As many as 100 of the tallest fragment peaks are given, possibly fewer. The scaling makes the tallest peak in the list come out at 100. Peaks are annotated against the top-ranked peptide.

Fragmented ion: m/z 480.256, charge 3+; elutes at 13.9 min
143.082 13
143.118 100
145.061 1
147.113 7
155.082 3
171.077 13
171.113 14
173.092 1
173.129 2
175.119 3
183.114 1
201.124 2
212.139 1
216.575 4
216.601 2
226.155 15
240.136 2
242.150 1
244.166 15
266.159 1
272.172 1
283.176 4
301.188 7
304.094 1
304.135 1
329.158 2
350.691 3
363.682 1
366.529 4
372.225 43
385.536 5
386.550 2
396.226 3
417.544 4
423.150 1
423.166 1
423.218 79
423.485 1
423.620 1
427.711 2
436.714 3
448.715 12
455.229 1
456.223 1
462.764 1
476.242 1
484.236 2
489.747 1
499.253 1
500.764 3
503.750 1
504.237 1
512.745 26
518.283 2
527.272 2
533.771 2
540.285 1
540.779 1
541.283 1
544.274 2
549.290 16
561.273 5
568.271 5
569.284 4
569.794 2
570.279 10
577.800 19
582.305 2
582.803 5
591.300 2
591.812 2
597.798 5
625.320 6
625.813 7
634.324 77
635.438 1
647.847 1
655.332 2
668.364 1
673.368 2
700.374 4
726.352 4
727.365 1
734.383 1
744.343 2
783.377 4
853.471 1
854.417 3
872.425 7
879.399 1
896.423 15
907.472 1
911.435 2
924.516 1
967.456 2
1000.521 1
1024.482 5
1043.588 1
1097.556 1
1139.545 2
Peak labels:
- y1, 147.113
- y5, 668.364
- y7, 853.471
- y8, 924.516
- y8 2+, 462.764
- y9 2+, 527.272
- y10 2+, 591.300
- y11 2+, 647.847
- b2, 145.061
- y8-NH3, 907.472
- y9-H2O 2+, 518.283
- y10-H2O 2+, 582.305
- y10-NH3 2+, 582.803
- b3-H2O, 240.136
- b6-H2O, 568.271
Best hit: GSLQEAGKYETKK (0.90)
Mods: none
Elemental formula: C62H103N17O22
Explained intensity: 5%
Backbone bonds with an ion: 7 of 12
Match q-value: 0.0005
Protein match: Monocarboxylate transporter 1 (SLC16A1, Q3MHW6)
Stretches of unproven order: G1-S2, G7-K8, Y9-K12

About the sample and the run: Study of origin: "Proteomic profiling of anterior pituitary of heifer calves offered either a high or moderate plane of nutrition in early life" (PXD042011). The sample analysed here came from Bos taurus. Sample details: material: anterior pituitary; time: 21 weeks of age. Peptides were produced with trypsin as the protease. The spectra come from Q Exactive HF, and fragmentation was by HCD.